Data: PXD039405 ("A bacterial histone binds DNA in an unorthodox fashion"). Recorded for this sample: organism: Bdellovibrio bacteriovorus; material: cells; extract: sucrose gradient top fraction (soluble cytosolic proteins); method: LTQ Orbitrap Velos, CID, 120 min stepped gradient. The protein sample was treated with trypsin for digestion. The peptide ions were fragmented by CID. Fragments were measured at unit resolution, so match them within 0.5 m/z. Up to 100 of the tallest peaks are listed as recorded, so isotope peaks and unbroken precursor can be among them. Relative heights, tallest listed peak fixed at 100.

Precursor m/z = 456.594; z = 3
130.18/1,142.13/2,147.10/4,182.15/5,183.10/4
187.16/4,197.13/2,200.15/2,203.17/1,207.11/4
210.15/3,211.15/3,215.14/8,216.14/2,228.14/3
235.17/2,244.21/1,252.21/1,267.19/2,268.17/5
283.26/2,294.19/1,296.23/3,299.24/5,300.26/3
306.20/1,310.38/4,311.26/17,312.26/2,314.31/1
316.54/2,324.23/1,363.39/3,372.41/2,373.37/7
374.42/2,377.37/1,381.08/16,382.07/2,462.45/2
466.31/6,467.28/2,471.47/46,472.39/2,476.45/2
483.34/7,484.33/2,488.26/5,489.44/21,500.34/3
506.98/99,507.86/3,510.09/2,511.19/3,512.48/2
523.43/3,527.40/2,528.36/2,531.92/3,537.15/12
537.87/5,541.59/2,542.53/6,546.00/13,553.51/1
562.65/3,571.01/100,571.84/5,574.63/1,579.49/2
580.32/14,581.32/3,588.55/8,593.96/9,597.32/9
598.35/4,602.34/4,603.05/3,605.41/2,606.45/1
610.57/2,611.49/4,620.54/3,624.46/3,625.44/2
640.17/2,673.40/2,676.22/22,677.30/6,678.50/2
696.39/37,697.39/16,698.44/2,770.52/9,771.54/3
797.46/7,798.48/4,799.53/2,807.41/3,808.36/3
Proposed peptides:
  QVGAAGNPK[Carbamidomethyl]DLIK (85%)
  QVGAAGNPKD[Carbamidomethyl]LIK (5%)
Modifications: carbamidomethylation on K9
Chemical formula: C59H102N18O19
Intensity explained: 51%
Backbone bonds with an ion: 8 of 12
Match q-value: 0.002
Measured neutral mass: 1366.760 Da
Order taken from the database: Q1-V2, G3-A4, G6-N7
Ion assignments, taking the likeliest candidate: 147.10: y1, 200.15: a2, 228.14: b2, 373.37: y3, 374.42: y3 isotope, 381.08: y11+++, 471.47: y8++, 488.26: y4, 489.44: b10-H2O++, 506.98: y9++, 546.00: b11-H2O++, 571.01: y11++, 580.32: b7-H2O, 581.32: b7-H2O isotope, 673.40: y5, 770.52: y6, 771.54: y6 isotope